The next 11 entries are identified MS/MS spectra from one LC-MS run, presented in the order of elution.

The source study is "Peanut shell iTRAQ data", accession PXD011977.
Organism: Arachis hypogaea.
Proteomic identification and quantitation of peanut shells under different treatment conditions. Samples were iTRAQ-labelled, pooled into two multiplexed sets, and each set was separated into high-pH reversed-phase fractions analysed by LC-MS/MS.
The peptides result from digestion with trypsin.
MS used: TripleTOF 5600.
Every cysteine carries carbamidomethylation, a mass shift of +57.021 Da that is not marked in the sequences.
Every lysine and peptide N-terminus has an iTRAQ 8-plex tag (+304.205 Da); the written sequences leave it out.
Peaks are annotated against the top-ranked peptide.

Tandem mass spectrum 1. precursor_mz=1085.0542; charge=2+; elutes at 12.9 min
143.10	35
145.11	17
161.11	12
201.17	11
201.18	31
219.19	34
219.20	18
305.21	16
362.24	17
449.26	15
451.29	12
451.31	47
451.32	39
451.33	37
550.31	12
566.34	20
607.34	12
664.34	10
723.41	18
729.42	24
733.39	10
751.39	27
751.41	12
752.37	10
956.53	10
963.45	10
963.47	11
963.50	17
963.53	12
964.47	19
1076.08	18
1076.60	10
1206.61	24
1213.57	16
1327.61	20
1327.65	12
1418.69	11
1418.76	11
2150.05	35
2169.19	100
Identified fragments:
| m/z | ion |
|---|---|
| 451.32 | y1+ +K |
| 566.34 | y2+ +D |
| 729.42 | y3+ +Y |
| 956.53 | y5+ +NL |
| 1206.61 | y7+ +SY |
| 1418.69 | y9+ +PD |
| 362.24 | b1+ +G |
| 449.26 | b2+ +S |
| 550.31 | b3+ +T |
| 607.34 | b4+ +G |
| 751.39 | b6+ +GS |
| 963.47 | b8+ +PD |
| 1213.57 | b10+ +SY |
| 1327.61 | b11+ +N |
| 733.39 | b6-H2O+ |
Peptide: GSTGGSPDSYNLYDK
Confidence in the match: 99%
Modified residues: only the fixed ones; Backbone bonds with an ion: 11 of 14; Measured neutral mass: 2168.094 Da

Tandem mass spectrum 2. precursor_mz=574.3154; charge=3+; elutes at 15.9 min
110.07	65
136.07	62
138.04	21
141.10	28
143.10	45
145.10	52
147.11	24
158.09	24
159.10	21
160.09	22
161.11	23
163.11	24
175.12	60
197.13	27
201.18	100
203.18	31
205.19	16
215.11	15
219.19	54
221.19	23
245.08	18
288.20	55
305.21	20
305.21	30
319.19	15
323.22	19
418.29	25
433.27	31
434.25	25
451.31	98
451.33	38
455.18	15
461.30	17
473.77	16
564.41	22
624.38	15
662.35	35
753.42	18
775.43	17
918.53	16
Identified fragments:
| m/z | ion |
|---|---|
| 175.12 | y1+ +R |
| 662.35 | y6+ |
| 775.43 | y7+ +I |
| 433.27 | b1+ +Q |
| 473.77 | b5++ |
| 158.09 | y1-NH3+ |
| 305.21 | cleaved tag |
Peptide: QIRDEITAEVSR
Confidence in the match: 90%
Modified residues: only the fixed ones; Backbone bonds with an ion: 4 of 11; Measured neutral mass: 1719.924 Da

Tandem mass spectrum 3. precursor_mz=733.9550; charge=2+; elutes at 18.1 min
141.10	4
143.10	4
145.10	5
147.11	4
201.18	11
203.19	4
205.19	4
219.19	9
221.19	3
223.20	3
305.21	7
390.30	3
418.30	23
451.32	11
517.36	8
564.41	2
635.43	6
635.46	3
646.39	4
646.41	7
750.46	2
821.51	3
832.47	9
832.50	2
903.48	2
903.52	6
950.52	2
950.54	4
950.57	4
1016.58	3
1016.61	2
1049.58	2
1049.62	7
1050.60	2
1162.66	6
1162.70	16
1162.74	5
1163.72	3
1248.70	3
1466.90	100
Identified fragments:
| m/z | ion |
|---|---|
| 451.32 | y1+ +K |
| 564.41 | y2+ +L |
| 635.43 | y3+ +A |
| 750.46 | y4+ +D |
| 821.51 | y5+ +A |
| 950.54 | y6+ +E |
| 1049.62 | y7+ +V |
| 418.30 | b1+ +L |
| 517.36 | b2+ +V |
| 646.41 | b3+ +E |
| 832.47 | b5+ +AD |
| 903.52 | b6+ +A |
| 1016.58 | b7+ +L |
| 390.30 | a1+ |
| 1466.90 | precursor+ |
| 305.21 | cleaved tag |
Peptide: LVEADALK
Confidence in the match: 99%
Modified residues: only the fixed ones; Backbone bonds with an ion: 7 of 7; Measured neutral mass: 1465.895 Da

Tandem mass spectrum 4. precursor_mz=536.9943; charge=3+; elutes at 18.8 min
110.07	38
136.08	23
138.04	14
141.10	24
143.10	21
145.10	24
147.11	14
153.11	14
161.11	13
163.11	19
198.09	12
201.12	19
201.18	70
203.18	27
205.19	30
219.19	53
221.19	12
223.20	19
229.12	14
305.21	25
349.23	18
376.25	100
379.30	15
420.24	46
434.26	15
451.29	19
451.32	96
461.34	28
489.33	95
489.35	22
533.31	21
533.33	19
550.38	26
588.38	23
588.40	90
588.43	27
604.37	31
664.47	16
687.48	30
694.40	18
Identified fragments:
| m/z | ion |
|---|---|
| 451.32 | y1+ +K |
| 694.40 | y3+ +NE |
| 376.25 | b1+ +A |
| 489.33 | b2+ +L |
| 588.40 | b3+ +V |
| 461.34 | a2+ |
| 305.21 | cleaved tag |
Peptide: ALVVVENEK
Confidence in the match: 90%
Modified residues: only the fixed ones; Backbone bonds with an ion: 5 of 8; Measured neutral mass: 1607.961 Da

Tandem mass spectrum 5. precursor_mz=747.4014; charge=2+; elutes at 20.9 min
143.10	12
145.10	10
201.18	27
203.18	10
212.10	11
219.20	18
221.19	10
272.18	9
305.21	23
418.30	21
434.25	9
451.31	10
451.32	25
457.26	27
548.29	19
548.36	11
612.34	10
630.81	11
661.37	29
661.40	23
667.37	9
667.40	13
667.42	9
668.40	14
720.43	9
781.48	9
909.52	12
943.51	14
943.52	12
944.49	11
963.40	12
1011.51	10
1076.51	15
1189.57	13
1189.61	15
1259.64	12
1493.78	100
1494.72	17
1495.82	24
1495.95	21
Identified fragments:
| m/z | ion |
|---|---|
| 272.18 | y2+ +PR |
| 457.26 | y4+ +AN |
| 963.40 | y8+ |
| 1076.51 | y9+ +L |
| 418.30 | b1+ +I |
Peptide: ILFDEDANPR
Confidence in the match: 90%
Modified residues: only the fixed ones; Backbone bonds with an ion: 4 of 9; Measured neutral mass: 1492.788 Da
Probably co-isolated: QDLPNAMNAAEITDK, 3+, precursor 747.07. Ions: y1+ 451.32, y3+ 667.40, y5+ 909.52, b6+ 943.52, b9+ 1259.64

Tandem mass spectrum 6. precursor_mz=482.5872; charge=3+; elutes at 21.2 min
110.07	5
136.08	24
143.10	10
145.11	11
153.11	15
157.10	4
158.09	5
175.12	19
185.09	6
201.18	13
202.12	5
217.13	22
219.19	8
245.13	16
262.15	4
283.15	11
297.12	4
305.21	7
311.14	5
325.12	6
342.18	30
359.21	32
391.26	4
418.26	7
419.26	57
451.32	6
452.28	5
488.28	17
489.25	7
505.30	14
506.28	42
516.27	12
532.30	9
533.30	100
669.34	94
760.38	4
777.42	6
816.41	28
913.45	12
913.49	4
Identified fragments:
| m/z | ion |
|---|---|
| 175.12 | y1+ +R |
| 262.15 | y2+ +S |
| 359.21 | y3+ +P |
| 506.28 | y4+ +F |
| 669.34 | y5+ +Y |
| 816.41 | y6+ +F |
| 913.45 | y7+ +P |
| 419.26 | b1+ +N |
| 533.30 | b2+ +N |
| 777.42 | b4+ +PF |
| 158.09 | y1-NH3+ |
| 245.13 | y2-NH3+ |
| 342.18 | y3-NH3+ |
| 489.25 | y4-NH3+ |
| 516.27 | b2-NH3+ |
| 391.26 | a1+ |
| 505.30 | a2+ |
| 157.10 | internal PS-CO |
| 185.09 | internal PS |
| 283.15 | internal FY-CO |
| 311.14 | internal FY |
| 136.08 | immonium Y |
Peptide: NNPFYFPSR
Confidence in the match: 99%
Modified residues: only the fixed ones; Backbone bonds with an ion: 8 of 8; Measured neutral mass: 1444.740 Da

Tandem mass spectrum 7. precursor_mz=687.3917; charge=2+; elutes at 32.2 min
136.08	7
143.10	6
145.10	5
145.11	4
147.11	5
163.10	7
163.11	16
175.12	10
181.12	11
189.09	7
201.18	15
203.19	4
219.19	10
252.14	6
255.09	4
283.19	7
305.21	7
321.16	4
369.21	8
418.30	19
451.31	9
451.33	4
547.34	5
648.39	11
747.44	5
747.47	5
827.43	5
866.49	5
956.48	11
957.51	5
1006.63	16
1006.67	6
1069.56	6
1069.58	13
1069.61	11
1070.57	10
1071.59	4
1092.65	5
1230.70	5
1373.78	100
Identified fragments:
| m/z | ion |
|---|---|
| 175.12 | y1+ +R |
| 827.43 | y7+ |
| 956.48 | y8+ +E |
| 418.30 | b1+ +L |
| 547.34 | b2+ +E |
| 648.39 | b3+ +T |
| 866.49 | b5+ +FA |
| 321.16 | y2-NH3+ |
| 1373.78 | precursor+ |
| 136.08 | immonium Y |
| 305.21 | cleaved tag |
Peptide: LETFAAVYR
Confidence in the match: 99%
Modified residues: only the fixed ones; Backbone bonds with an ion: 5 of 8; Measured neutral mass: 1372.769 Da

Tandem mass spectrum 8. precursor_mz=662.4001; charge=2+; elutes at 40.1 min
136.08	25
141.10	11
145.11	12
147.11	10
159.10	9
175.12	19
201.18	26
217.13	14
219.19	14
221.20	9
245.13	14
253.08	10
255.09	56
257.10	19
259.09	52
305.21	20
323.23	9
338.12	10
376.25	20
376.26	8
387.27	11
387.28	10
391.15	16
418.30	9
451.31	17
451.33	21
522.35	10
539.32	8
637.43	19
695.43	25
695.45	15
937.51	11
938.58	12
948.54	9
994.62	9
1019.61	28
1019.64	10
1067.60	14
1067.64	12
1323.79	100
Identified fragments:
| m/z | ion |
|---|---|
| 175.12 | y1+ +R |
| 387.27 | y3+ +VL |
| 948.54 | y8+ |
| 376.25 | b1+ +A |
| 539.32 | b2+ +Y |
| 937.51 | b6+ |
| 1323.79 | precursor+ |
| 136.08 | immonium Y |
| 305.21 | cleaved tag |
Peptide: AYVIADVLR
Confidence in the match: 90%
Modified residues: only the fixed ones; Backbone bonds with an ion: 4 of 8; Measured neutral mass: 1322.786 Da

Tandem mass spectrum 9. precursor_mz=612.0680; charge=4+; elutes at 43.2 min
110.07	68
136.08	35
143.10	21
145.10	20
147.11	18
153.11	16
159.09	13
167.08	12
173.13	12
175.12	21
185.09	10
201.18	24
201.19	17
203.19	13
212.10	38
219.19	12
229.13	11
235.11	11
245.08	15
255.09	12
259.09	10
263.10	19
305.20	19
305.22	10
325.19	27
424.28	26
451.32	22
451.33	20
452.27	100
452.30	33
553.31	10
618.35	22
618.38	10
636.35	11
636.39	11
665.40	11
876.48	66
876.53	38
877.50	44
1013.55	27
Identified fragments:
| m/z | ion |
|---|---|
| 175.12 | y1+ +R |
| 665.40 | y5+ |
| 876.48 | y7+ +PN |
| 1013.55 | y8+ +H |
| 452.27 | b1+ +F |
| 636.35 | b3+ +PS |
| 618.35 | b3-H2O+ |
| 424.28 | a1+ |
| 185.09 | internal PS |
| 259.09 | internal EE |
| 263.10 | internal FD |
| 110.07 | immonium H |
| 136.08 | immonium Y |
Peptide: FPSLFDEEYHPNIYTIR
Confidence in the match: 90%
Modified residues: only the fixed ones; Backbone bonds with an ion: 6 of 16; Measured neutral mass: 2444.243 Da

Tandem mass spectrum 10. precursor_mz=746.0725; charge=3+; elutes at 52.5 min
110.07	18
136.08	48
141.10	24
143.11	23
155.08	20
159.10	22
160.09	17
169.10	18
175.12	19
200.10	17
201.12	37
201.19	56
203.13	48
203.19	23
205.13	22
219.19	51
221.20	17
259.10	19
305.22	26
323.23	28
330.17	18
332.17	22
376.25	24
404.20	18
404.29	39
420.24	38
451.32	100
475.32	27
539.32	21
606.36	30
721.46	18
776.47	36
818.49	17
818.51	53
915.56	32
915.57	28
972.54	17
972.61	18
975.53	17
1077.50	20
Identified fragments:
| m/z | ion |
|---|---|
| 175.12 | y1+ +R |
| 1077.50 | y10+ |
| 376.25 | b1+ +A |
| 475.32 | b2+ +V |
| 606.36 | b3+ +M |
| 776.47 | b5+ +IG |
| 305.22 | cleaved tag |
Peptide: AVMIGLAQAGSVGEMDINR
Confidence in the match: 90%
Modified residues: only the fixed ones; Backbone bonds with an ion: 6 of 18; Measured neutral mass: 2235.196 Da

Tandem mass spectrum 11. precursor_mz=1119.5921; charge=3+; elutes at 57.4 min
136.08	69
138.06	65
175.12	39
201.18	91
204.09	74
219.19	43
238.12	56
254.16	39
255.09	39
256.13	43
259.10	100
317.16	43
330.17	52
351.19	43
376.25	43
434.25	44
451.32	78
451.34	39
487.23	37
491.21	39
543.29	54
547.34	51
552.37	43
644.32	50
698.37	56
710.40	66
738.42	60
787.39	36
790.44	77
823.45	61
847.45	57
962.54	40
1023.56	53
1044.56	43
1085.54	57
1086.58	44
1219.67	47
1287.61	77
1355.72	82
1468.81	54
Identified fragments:
| m/z | ion |
|---|---|
| 451.32 | y1+ +K |
| 552.37 | y2+ +T |
| 738.42 | y4+ +GE |
| 1023.56 | y7+ +GEV |
| 1219.67 | y9+ +PV |
| 823.45 | b4+ |
| 1085.54 | b6+ +FD |
| 1287.61 | b8+ +MA |
| 136.08 | immonium Y |
Peptide: YNQLFDMAYAENFILPVGEVGETK
Confidence in the match: 90%
Modified residues: only the fixed ones; Backbone bonds with an ion: 8 of 23; Measured neutral mass: 3355.754 Da